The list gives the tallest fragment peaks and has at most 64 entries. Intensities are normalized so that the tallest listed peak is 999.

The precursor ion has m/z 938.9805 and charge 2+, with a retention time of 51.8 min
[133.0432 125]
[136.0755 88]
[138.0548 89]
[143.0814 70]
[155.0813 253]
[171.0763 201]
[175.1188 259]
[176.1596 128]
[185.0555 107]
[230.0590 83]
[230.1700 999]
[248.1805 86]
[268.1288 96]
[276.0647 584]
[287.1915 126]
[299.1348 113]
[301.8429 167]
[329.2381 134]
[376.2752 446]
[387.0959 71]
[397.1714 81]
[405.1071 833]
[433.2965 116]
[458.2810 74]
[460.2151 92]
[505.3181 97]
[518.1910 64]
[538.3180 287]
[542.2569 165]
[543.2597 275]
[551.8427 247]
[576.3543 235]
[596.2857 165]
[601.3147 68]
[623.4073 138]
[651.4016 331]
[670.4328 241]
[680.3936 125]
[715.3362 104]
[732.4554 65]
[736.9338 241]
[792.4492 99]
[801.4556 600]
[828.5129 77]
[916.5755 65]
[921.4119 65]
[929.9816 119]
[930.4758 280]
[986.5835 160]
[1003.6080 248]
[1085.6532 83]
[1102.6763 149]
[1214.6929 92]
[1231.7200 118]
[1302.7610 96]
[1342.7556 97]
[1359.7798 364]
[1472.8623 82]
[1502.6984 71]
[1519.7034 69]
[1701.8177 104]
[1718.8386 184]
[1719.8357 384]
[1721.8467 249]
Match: C(cam)DELGAEVSALRAEK(tmt)
Chance of being right: 90%
Mods: carbamidomethylation on C1 and a TMT 6/10/11-plex tag on K15
Formula: C75[13C]4H134N21[15N]O28S
Calculated monoisotopic mass: 1875.9563 Da
Precursor error: -5.3 ppm
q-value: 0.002
Order taken from the database: C1-D2, A10-L11
Ion assignments: a1 (133.0432) | tag ion (230.1700) | b2 (276.0647) | y1 (376.2752) | b3-H2O (387.0959) | b3 (405.1071) | y2 (505.3181) | b4 (518.1910) | y8++ (551.8427) | y3 (576.3543) | y11++ (680.3936) | y4 (732.4554) | y12++ (736.9338) | y13-H2O++ (792.4492) | y13++ (801.4556) | y5-NH3 (828.5129) | y6 (916.5755) | parent-H2O++ (929.9816) | parent-NH3++ (930.4758) | y7-NH3 (986.5835) | y7 (1003.6080) | y8-NH3 (1085.6532) | y8 (1102.6763) | y9-NH3 (1214.6929) | y9 (1231.7200) | y10 (1302.7610) | y11-NH3 (1342.7556) | y11 (1359.7798) | y12 (1472.8623)

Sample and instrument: Sample from Haliotis discus hannai. Sample details: run type: fraction series; material: cerebral ganglion; time of day: 00:00 (group D) and 12:00 (group L) mixed in TMT set. The proteins were cleaved with trypsin. Which instrument and fragmentation? LTQ FT and HCD.